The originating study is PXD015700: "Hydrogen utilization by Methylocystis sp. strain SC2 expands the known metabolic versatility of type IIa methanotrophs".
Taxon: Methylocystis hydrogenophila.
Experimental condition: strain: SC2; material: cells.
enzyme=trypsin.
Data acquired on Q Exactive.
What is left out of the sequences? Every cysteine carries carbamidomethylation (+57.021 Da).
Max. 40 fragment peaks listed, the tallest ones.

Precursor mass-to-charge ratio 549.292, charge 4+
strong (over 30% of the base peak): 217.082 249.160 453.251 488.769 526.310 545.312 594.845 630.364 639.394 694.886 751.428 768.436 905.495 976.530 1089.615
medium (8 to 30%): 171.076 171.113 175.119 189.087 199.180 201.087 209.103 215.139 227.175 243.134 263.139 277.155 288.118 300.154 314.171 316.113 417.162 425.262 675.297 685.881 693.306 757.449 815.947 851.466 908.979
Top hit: YLTDAELEAVLAHELTHIR
Conf.: 99%
Modifications: none
Monoisotopic mass: 2193.1430 Da
Order not fixed by the main ion series: Y1-L2, H17-I18
Peak labels:
int(AV) 171.113
y1 175.119
int(TD-CO) 189.087
int(AE) 201.087
int(AH) 209.103
int(LT) 215.139
int(TD) 217.082
int(EL) 243.134
a2 249.160
b2 277.155
int(TDA) 288.118
int(EAV) 300.154
int(AEL) 314.171
int(DAE) 316.113
int(TDAE) 417.162
y3 425.262
y7^2 453.251
y8^2 488.769
y4 526.310
y9^2 545.312
y10^2 594.845
y11^2 630.364
y5 639.394
b6-H2O 675.297
y12-H2O^2 685.881
b6 693.306
y12^2 694.886
y13^2 751.428
y6 768.436
y14^2 815.947
y15^2 851.466
y7 905.495
y16^2 908.979
y8 976.530
y9 1089.615